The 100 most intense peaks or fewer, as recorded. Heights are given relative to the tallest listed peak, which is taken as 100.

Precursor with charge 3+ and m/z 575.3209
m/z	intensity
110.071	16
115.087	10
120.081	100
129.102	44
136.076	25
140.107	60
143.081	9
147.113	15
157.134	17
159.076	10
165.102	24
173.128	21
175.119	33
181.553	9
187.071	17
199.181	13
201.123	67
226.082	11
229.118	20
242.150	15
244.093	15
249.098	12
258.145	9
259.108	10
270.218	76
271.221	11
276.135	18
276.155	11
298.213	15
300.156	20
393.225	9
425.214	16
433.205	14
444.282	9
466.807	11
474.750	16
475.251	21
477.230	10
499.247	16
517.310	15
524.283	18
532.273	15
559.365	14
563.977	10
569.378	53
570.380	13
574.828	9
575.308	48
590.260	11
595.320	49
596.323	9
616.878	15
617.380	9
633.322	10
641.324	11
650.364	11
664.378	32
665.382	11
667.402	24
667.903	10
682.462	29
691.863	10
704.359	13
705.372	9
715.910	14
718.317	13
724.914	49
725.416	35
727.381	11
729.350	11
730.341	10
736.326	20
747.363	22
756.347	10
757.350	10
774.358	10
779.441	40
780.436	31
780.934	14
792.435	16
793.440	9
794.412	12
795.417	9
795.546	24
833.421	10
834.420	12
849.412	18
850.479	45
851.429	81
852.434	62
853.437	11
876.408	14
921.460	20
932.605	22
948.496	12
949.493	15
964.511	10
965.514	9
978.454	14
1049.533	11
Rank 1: FQDTDGKHLLPK[Propionyl]IR
Posterior probability: 0.85
Other possibilities: other - 0.15
Modified residues: propionylation on K12
Chemical formula: C78H126N22O22
Monoisotopic mass: 1722.9417 Da
Precursor error: -0.5 ppm
Explained intensity: 24%
Bonds covered: 9 of 13
Protein match: 6-phosphogluconate dehydrogenase, decarboxylating (PGD, P52209)
Species: Homo sapiens
Observed mass: 1722.941 Da
Fragment assignments: 110.071 is H immonium, 120.081 is F immonium, 175.119 is y1, 259.108 is b2-NH3, 276.135 is b2, 466.807 is y7²⁺, 559.365 is y9²⁺, 569.378 is y4, 570.380 is y4+i, 616.878 is y10²⁺, 617.380 is y10²⁺+i, 667.402 is y11²⁺, 667.903 is y11²⁺+i, 682.462 is y5, 715.910 is y12-H2O²⁺, 724.914 is y12²⁺, 725.416 is y12²⁺+i, 795.546 is y6, 932.605 is y7

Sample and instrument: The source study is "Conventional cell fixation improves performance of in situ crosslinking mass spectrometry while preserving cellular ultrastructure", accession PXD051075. Species listed for the study: Escherichia coli and Homo sapiens. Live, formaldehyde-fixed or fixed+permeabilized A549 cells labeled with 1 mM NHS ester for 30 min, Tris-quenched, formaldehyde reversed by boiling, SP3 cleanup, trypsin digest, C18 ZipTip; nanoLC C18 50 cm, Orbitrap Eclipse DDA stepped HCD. Conditions of this sample: strain: A549; material: cells; treatment: 4% formaldehyde fixation; dose: 1 mM labeling reagent; time: 30 min labeling; medium: Ham's F-12K with 10% FBS. Protein cleavage by trypsin. Instrument: Orbitrap Eclipse; fragmentation: HCD.